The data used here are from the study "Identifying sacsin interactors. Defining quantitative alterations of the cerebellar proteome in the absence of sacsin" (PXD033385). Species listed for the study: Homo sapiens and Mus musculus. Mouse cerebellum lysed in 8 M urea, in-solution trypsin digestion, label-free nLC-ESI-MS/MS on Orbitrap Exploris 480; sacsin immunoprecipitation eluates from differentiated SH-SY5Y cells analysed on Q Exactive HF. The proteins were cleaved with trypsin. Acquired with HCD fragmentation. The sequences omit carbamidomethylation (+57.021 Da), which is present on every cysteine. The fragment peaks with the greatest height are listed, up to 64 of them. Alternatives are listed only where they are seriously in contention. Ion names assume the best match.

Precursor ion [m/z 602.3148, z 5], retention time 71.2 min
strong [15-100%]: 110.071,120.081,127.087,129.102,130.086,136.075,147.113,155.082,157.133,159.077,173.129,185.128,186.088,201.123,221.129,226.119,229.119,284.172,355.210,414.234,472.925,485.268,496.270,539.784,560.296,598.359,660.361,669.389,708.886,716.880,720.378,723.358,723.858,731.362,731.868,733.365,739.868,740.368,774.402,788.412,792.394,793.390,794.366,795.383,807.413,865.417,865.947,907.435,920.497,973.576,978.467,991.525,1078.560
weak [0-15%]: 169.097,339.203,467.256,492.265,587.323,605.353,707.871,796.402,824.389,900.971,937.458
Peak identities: no ion series assigned
Interpretation: no peptide assigned